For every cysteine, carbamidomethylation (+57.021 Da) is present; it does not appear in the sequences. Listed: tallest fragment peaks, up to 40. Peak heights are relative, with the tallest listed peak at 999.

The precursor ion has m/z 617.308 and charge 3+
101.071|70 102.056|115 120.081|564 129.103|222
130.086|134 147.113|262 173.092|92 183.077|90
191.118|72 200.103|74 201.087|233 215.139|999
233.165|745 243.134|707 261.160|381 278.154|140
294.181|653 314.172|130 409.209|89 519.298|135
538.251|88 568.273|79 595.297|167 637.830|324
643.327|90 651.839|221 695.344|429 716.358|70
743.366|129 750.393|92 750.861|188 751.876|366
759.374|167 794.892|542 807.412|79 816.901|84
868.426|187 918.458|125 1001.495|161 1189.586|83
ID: IFAQDGEGQRIDIQMK via the M+1 peak
Estimated confidence: 90%
Runners-up: -
Modifications: none
Precursor neutral mass: 1848.902 Da (M+1 peak)
Stretches of unproven order: G6-D12, I13-Q14
Fragment ions: 233.165 -> a2 | 120.081 -> F immonium | 794.892 -> y14²⁺ | 695.344 -> y12²⁺ | 261.160 -> b2 | 637.830 -> y11²⁺ | 147.113 -> y1 | 129.103 -> y1-H2O | 750.861 -> y13-NH3²⁺ | 868.426 -> y15²⁺ | 759.374 -> y13²⁺ | 278.154 -> y2 | 519.298 -> y4 | 130.086 -> y1-NH3 | 102.056 -> E immonium | 200.103 -> internal AQ | 101.071 -> Q immonium

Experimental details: Source species: Homo sapiens. Recorded for this sample: material: colorectal tissue, microdissected cells (FFPE); clinical group: adenoma. The sample was digested using trypsin. Tandem mass spectra were obtained by HCD.